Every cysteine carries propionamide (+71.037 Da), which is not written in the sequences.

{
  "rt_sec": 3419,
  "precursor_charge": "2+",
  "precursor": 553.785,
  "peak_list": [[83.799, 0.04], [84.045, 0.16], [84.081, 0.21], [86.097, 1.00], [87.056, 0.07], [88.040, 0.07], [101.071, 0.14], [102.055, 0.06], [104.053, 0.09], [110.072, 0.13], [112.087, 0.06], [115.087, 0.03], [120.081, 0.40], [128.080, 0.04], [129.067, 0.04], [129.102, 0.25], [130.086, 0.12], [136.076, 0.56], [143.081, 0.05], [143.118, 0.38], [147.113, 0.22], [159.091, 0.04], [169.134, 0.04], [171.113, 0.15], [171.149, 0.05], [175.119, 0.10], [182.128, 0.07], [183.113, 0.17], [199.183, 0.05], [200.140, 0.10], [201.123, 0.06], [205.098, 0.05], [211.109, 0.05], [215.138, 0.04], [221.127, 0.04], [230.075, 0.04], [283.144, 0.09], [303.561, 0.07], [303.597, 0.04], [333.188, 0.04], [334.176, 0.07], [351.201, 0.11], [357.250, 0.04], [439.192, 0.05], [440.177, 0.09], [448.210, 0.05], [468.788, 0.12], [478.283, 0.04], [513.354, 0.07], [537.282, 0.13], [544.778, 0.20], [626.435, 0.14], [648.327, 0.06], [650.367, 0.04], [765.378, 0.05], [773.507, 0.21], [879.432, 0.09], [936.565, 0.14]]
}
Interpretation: QVNDIWGFK, almost certain
PTMs: none
Theoretical neutral mass: 1105.5556 Da
Bond coverage: 6 of 8
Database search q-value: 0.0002
Peak labels:
* 84.045 = imm Q-NH3
* 84.081 = imm K-NH3
* 86.097 = imm L/I
* 87.056 = imm N
* 88.040 = imm D
* 101.071 = a1+
* 120.081 = imm F
* 129.102 = y1-H2O+
* 130.086 = y1-NH3+
* 147.113 = y1+
* 159.091 = imm W
* 200.140 = a2+
* 205.098 = internal GF
* 211.109 = b2-NH3+
* 230.075 = internal ND
* 334.176 = y3-NH3+
* 351.201 = y3+
* 439.192 = b4-H2O+
* 440.177 = b4-NH3+
* 537.282 = y4+
* 544.778 = prec-H2O++
* 650.367 = y5+
* 765.378 = y6+
* 879.432 = y7+

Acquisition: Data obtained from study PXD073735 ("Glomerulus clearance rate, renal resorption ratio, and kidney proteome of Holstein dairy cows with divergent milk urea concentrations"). The sample under study is from Bos taurus. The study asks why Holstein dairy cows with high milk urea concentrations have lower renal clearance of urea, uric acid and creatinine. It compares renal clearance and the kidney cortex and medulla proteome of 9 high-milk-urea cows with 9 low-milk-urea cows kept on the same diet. Conditions of this sample: strain: German Holstein; material: kidney cortex and medulla; medium: total mixed ration, 15% crude protein. Enzyme used for proteolysis: trypsin. The data come from Q Exactive HF.